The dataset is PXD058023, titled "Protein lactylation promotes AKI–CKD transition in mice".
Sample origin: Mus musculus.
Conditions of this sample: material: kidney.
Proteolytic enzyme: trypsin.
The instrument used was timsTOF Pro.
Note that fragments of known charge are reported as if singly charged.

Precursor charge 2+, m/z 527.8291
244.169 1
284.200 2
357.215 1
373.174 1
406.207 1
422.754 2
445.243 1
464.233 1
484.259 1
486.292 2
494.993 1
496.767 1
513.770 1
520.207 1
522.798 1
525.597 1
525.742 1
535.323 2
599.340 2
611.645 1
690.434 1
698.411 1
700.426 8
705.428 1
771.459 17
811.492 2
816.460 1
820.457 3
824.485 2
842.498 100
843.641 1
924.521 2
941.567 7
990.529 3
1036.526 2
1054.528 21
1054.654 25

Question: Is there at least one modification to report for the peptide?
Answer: Yes. Mods: hydroxyisobutyrylation on K5.

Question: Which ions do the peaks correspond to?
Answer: 244.169: y(2) | 284.200: b(3) | 357.215: AAK[hydroxyisobutyryl] internal | 486.292: y(4) | 700.426: y(5) | 771.459: y(6) | 811.492: b(7) | 824.485: y(7)-H2O | 842.498: y(7) | 941.567: y(8) | 1054.654: prec

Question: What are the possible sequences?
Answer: LVAAK[hydroxyisobutyryl]LEPK (very likely, 90%)

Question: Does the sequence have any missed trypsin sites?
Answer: It has none.

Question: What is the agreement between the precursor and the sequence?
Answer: The deviation from the calculated m/z of 527.8290 is +0.2 ppm.

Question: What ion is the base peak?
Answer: At m/z 842.498 the ion is y(7), which denotes the last 7 residues (AAKLEPK), charge 1+.

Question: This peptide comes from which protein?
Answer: Transmembrane 9 superfamily member 2 (Tm9sf2, P58021), residues 229 to 237.